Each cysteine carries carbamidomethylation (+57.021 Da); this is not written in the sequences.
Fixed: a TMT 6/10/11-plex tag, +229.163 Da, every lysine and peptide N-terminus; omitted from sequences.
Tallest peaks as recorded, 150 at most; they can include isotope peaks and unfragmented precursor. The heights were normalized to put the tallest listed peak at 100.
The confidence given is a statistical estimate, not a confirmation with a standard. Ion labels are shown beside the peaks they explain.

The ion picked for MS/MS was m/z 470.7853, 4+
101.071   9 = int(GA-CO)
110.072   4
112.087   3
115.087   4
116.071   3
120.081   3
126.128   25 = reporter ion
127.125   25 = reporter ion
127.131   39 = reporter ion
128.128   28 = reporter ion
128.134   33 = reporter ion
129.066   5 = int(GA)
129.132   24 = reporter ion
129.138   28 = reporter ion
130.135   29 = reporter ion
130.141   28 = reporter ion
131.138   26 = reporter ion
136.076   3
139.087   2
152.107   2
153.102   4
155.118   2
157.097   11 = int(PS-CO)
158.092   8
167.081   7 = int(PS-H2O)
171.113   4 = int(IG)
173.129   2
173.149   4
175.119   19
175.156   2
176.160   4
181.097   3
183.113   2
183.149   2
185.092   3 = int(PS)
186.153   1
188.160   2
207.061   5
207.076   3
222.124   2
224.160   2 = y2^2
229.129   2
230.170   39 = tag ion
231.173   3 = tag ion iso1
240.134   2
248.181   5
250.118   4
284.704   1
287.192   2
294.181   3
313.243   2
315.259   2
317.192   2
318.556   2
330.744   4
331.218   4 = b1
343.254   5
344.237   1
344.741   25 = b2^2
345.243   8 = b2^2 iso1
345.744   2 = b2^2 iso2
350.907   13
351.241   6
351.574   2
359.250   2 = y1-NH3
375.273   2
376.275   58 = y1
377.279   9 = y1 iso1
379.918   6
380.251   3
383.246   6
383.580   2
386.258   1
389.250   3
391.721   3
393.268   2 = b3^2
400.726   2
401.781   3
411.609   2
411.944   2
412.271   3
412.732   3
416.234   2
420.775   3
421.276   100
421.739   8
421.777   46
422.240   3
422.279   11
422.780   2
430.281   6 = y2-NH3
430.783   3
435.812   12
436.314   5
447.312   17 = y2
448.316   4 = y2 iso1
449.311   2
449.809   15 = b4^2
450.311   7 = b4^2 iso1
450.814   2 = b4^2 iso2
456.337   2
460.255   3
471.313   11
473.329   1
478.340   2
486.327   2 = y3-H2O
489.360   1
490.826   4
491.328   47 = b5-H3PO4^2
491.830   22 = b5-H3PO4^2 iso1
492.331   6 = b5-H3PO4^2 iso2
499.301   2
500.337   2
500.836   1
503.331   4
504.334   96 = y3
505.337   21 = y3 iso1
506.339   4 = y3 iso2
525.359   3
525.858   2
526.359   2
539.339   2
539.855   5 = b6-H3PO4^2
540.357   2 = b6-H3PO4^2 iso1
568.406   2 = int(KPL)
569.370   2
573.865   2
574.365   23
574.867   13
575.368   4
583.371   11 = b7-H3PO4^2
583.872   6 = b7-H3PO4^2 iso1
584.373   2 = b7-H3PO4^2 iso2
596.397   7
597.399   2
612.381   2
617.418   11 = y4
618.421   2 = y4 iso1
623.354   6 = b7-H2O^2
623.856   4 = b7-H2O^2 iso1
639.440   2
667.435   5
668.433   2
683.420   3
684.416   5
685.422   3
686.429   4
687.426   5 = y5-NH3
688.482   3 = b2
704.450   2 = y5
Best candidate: TKPLT(+79.97)PSIGAK [99%]
Modifications: phosphorylation on T5; Theoretical neutral mass: 1879.1152 Da; Precursor error: -1.7 ppm; Bonds covered: 9 of 10; Observed mass: 1879.112 Da; Order taken from the database: T5-P6

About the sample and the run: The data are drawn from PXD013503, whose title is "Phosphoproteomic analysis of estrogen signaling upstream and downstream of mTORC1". The sample material stems from Homo sapiens. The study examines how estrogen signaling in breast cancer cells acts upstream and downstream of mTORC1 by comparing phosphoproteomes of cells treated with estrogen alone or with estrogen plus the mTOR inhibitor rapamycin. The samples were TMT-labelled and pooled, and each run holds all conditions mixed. Sample conditions: strain: MCF-7; material: cells; mixed conditions: estrogen; estrogen plus rapamycin. The experiment used Q Exactive as its mass spectrometer.